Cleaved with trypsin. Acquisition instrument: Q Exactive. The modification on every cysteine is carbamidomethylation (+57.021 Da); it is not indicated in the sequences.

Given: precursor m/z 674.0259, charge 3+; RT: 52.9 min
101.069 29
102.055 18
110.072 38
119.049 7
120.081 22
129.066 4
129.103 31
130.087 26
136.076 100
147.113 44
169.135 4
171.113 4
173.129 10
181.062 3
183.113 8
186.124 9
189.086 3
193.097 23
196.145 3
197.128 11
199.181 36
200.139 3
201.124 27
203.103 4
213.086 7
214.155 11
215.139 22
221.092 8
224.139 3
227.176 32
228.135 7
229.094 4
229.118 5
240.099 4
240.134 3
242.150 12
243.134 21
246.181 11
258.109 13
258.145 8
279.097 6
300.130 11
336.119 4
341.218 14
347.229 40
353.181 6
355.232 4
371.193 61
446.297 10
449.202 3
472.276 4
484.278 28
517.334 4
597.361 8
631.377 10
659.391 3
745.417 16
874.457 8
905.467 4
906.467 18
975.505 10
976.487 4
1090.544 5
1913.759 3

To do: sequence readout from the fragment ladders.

Converting the precursor at m/z 674.0259 (3+) to neutral mass gives 2019.056 Da.

y ions, from the C-terminus, starting at water plus a proton (19.018):
y1 147.113: +128.095 = K
y2 246.181: +99.068 = V
y3 347.229: +101.048 = T
y4 446.297: +99.068 = V
y5 517.334: +71.037 = A
y6 631.377: +114.043 = N
y7 745.417: +114.040 = N
y8 874.457: +129.040 = E
y9 975.505: +101.048 = T
y10 1090.544: +115.039 = D
What remains between the final y ion and the whole peptide (MH+)? 929.52 = a gap, left open

The b ions, taken from the N-terminus, build up from a proton (1.007):
b2 243.134: +242.127 = a gap (could be E + L/I, or K + N, in either order)
b3 371.193: +128.059 = Q
b4 484.278: +113.085 = L/I
b5 597.361: +113.083 = L/I

The complement of y 1090.544 lies 333.17 from b 597.361: a gap (could be F + W, in either order)

What the steps support is [gap 242.127]QLL[gap 333.17]DTENNAVTVK; they leave the rest open. Each L may be isoleucine.

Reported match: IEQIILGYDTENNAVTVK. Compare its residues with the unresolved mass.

The gap of 242.127 is IE, calculated 242.127.
The gap of 333.17 is LGY, calculated 333.169.
Calculated mass 2019.052 Da; observed 2019.056 Da.

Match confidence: 0.99
Fragment annotation: immonium E at 102.055 | y_1-H2O at 129.103 | y_1-NH3 at 130.087 | immonium Y at 136.076 | y_1 at 147.113 | int. LG at 171.113 | int. VT-CO at 173.129 | int. VT-H2O at 183.113 | int. GY-CO at 193.097 | int. II-CO at 199.181 | int. VT at 201.124 | int. QI-CO at 214.155 | a_2 at 215.139 | int. GY at 221.092 | int. II at 227.176 | int. NN at 229.094 | int. EQ-H2O at 240.099 | int. QI at 242.150 | b_2 at 243.134 | y_2 at 246.181 | int. EQ at 258.109 | int. YD at 279.097 | int. NNA at 300.130 | int. GYD at 336.119 | y_3 at 347.229 | b_3-H2O at 353.181 | int. QII at 355.232 | b_3 at 371.193 | y_4 at 446.297 | int. LGYD at 449.202 | b_4 at 484.278 | y_5 at 517.334 | b_5 at 597.361 | y_6 at 631.377 | y_7 at 745.417 | y_8 at 874.457 | y_9 at 975.505 | y_10 at 1090.544